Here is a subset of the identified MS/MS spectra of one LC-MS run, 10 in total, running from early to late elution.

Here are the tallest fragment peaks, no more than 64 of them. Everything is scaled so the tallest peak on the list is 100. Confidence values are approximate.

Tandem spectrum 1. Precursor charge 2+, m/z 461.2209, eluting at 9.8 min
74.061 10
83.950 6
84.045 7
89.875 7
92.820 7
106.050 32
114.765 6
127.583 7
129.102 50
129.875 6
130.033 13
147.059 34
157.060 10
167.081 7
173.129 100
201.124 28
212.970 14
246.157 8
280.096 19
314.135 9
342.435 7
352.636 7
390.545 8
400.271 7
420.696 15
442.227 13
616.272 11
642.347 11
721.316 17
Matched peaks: 106.050 y1 +S, 280.096 y2 +C[Propionamide], 721.316 y6, 201.124 b2 +TV, 642.347 b6, 74.061 a1, 173.129 a2, 314.135 int PSE, 442.227 int KPSE, 84.045 immonium E-H2O
Best match: TVKPSEC[Propionamide]S (confidence 90%)
Modified residues: propionamide on C7 | Molecular formula: C37H64N10O15S | Bond coverage: 3 of 7

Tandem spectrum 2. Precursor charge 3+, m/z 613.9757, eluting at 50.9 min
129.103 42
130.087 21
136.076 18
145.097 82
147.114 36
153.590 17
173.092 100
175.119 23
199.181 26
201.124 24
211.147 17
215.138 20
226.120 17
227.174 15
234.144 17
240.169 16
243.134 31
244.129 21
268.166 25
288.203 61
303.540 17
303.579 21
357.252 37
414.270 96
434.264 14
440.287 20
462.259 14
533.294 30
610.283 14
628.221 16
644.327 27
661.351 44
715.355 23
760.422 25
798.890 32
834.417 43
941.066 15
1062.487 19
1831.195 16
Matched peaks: 147.114 y1 +K, 234.144 y2 +S, 462.259 y4 +DL, 533.294 y5 +A, 661.351 y6 +Q, 760.422 y7 +V, 798.890 y15(2+), 834.417 y16(2+) +A, 173.092 b2 +TA, 244.129 b3 +A, 129.103 y1-H2O, 130.087 y1-NH3, 644.327 y6-NH3, 226.120 b3-H2O, 1062.487 b11-H2O, 145.097 a2, 201.124 int LS
Best match: TAAPAHDLSDTVQADLSK (confidence 90%)
Modified residues: none | Molecular formula: C77H126N22O30 | Bond coverage: 8 of 17

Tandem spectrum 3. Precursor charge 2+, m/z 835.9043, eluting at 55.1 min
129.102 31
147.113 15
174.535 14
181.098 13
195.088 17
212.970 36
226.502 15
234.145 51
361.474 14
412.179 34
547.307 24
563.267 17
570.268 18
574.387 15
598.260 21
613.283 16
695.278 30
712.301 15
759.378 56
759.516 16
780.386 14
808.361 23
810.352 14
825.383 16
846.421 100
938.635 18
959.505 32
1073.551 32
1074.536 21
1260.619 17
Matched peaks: 147.113 y1 +K, 234.145 y2 +S, 547.307 y5 +AEI, 759.378 y7 +PD, 846.421 y8 +S, 959.505 y9 +L, 1073.551 y10 +N, 780.386 y14(2+), 412.179 b4, 598.260 b5 +W, 712.301 b6 +N, 825.383 b7 +L, 129.102 y1-H2O, 695.278 b6-NH3, 808.361 b7-NH3, 570.268 a5, 613.283 int PDAEIS
Best match: [Gln->pyro-Glu]-QKGDWNLSPDAEISK (confidence 99%)
Modified residues: cyclisation to pyroglutamate on the N-terminus | Molecular formula: C73H111N19O26 | Bond coverage: 9 of 14

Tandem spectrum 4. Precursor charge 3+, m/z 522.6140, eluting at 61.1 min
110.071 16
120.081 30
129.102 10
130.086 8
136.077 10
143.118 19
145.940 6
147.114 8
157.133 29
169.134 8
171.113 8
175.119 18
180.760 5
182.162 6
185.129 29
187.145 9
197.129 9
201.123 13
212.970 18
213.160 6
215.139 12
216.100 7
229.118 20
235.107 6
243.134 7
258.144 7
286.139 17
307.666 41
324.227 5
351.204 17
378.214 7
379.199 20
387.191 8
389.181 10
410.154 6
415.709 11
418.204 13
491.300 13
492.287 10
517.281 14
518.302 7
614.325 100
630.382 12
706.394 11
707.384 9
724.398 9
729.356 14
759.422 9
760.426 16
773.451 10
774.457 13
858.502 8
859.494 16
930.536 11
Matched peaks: 175.119 y1 +R, 418.204 y3 +NE, 614.325 y5 +PV, 307.666 y5(2+), 729.356 y6 +D, 724.398 b7, 378.214 b4-H2O, 379.199 b4-NH3, 491.300 b5-H2O, 706.394 b7-H2O
Best match: QPGIISQLDPVNER (confidence 90%)
Modified residues: none | Molecular formula: C67H112N20O23 | Bond coverage: 5 of 13

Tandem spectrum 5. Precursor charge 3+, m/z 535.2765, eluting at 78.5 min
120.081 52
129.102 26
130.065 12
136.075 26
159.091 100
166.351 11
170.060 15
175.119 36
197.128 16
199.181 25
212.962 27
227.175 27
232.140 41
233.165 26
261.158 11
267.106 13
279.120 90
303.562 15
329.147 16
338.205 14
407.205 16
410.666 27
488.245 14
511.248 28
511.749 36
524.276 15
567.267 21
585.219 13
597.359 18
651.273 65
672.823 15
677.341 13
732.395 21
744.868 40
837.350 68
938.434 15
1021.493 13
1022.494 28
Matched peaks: 175.119 y1 +R, 407.205 y3 +TM, 651.273 y5 +DE, 837.350 y6 +W, 227.175 b2 +LL, 597.359 b5 +IQE, 410.666 y6-NH3(2+), 199.181 a2, 159.091 immonium W
Best match: LLIQEAVWDETMR (confidence 99%)
Modified residues: none | Molecular formula: C71H114N18O22S | Bond coverage: 6 of 12

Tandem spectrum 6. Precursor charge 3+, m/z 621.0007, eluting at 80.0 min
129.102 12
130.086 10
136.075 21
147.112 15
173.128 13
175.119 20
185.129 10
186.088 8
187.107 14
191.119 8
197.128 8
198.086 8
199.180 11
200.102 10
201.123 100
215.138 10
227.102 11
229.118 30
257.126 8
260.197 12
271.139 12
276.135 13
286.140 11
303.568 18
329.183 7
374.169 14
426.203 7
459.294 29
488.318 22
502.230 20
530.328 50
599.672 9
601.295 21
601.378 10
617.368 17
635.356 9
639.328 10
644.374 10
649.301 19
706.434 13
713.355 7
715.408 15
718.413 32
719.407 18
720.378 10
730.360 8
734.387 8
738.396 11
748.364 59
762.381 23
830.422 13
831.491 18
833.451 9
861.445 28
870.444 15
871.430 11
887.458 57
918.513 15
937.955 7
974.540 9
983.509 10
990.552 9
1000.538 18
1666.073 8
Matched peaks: 147.112 y1 +K, 260.197 y2 +L, 459.294 y4 +AQ, 530.328 y5 +A, 715.408 y7 +NA, 830.422 y8 +D, 887.458 y9 +G, 1000.538 y10 +I, 197.128 b2 +VP, 601.295 b5 +EFQ, 748.364 b6 +F, 861.445 b7 +L, 974.540 b8 +I, 129.102 y1-H2O, 130.086 y1-NH3, 870.444 y9-NH3, 983.509 y10-NH3, 730.360 b6-H2O, 833.451 a7, 257.126 int NAA, 271.139 int AAQ, 286.140 int IGD, 374.169 int PEF, 502.230 int PEFQ, 762.381 int PEFQFL
Best match: VPEFQFLIGDNAAAQLK (confidence 99%)
Modified residues: none | Molecular formula: C86H133N21O25 | Bond coverage: 11 of 16

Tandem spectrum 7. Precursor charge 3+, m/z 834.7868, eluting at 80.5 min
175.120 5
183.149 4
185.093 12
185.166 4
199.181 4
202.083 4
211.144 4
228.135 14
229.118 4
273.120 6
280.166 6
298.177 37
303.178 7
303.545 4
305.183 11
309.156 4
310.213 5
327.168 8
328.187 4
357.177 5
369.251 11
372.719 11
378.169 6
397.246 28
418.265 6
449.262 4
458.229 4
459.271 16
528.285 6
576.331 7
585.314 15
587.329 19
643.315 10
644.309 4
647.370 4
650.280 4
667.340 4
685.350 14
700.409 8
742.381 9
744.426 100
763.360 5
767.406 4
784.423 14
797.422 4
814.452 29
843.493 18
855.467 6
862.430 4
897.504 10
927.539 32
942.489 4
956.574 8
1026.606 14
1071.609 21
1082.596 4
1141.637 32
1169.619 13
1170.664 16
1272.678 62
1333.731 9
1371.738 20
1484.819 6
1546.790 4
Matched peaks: 305.183 y3 +SAK, 418.265 y4 +I, 576.331 y6 +SA, 647.370 y7 +A, 744.426 y8 +P, 372.719 y8(2+), 843.493 y9 +V, 956.574 y10 +L, 1071.609 y11 +D, 1170.664 y12 +V, 1333.731 y13 +Y, 228.135 b2 +VQ, 357.177 b3 +E, 458.229 b4 +T, 685.350 b7 +GGI, 784.423 b8 +V, 897.504 b9 +I, 1169.619 b12 +SNA, 1546.790 b15 +YVD, 667.340 b7-H2O, 767.406 b8-NH3, 273.120 int SNA, 310.213 int LVP, 327.168 int PASA, 328.187 int VDL, 378.169 int YVD
Best match: VQETGGIVISNAYVDLVPASAISAK (confidence 99%)
Modified residues: none | Molecular formula: C111H184N28O37 | Bond coverage: 16 of 24

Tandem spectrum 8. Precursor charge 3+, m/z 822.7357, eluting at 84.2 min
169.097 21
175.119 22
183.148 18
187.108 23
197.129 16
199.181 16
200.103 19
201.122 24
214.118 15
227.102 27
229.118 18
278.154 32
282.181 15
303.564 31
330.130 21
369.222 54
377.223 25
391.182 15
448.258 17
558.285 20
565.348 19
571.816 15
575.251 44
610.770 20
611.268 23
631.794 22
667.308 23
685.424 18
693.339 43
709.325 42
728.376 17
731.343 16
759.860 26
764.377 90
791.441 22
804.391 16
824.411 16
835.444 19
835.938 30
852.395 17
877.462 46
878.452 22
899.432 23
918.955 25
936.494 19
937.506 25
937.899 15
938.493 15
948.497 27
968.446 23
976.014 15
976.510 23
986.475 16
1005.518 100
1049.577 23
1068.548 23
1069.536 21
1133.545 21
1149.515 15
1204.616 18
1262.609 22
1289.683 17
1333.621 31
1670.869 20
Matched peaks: 278.154 y2 +MK, 377.223 y3 +V, 448.258 y4 +A, 693.339 y6 +NM, 764.377 y7 +A, 877.462 y8 +L, 948.497 y9 +A, 1005.518 y10 +G, 1204.616 y12 +AQ, 899.432 b8, 986.475 b9 +S, 1133.545 b10 +F, 631.794 b11(2+) +E, 1333.621 b12 +A, 667.308 b12(2+), 731.343 b13(2+) +Q, 759.860 b14(2+) +G, 968.446 b9-H2O, 183.148 a2, 200.103 int AQ, 227.102 int PE
Best match: LPEFGHFASFEAQGALANMAVMK (confidence 99%)
Modified residues: none | Molecular formula: C112H168N28O31S2 | Bond coverage: 13 of 22

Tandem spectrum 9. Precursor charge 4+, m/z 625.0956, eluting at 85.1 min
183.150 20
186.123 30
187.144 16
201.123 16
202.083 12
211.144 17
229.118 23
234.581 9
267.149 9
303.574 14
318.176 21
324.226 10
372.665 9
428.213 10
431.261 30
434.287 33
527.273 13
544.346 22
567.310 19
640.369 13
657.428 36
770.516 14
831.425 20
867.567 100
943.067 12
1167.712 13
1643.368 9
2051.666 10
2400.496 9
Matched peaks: 318.176 y3 +GNK, 431.261 y4 +L, 544.346 y5 +I, 657.428 y6 +L, 770.516 y7 +I, 867.567 y8 +P, 434.287 y8(2+), 1167.712 y11 +SNV, 229.118 b2 +VE, 640.369 b6, 201.123 a2, 183.150 int PI-CO, 202.083 int SN, 211.144 int PI, 324.226 int PIL, 428.213 int ELNA
Best match: VELNALMTDETISNVPILILGNK (confidence 90%)
Modified residues: none | Molecular formula: C110H189N27O36S | Bond coverage: 9 of 22

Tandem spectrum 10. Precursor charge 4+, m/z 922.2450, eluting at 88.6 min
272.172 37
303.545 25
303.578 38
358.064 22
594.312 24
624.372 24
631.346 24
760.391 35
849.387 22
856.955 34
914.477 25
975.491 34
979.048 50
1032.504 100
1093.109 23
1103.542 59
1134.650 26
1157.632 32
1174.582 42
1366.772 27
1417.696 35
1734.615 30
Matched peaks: 631.346 y5, 760.391 y6 +E, 975.491 y8 +SQ, 1032.504 y9 +G, 1103.542 y10 +A, 1174.582 y11 +A, 979.048 b19(2+), 1093.109 b21(2+) +LD, 1157.632 b22(2+) +E, 856.955 b17-H2O(2+)
Best match: LPDLTTVISVDAHLPGTLLLDEVVAAGSQEQNLTR (confidence 90%)
Modified residues: none | Molecular formula: C161H269N43O55 | Bond coverage: 9 of 34

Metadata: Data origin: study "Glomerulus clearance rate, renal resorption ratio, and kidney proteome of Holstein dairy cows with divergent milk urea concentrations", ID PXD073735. Sample species: Bos taurus. The study asks why Holstein dairy cows with high milk urea concentrations have lower renal clearance of urea, uric acid and creatinine. It compares renal clearance and the kidney cortex and medulla proteome of 9 high-milk-urea cows with 9 low-milk-urea cows kept on the same diet. Conditions of this sample: strain: German Holstein; material: kidney cortex and medulla; medium: total mixed ration, 15% crude protein. The peptides result from digestion with trypsin. The instrument was Q Exactive HF.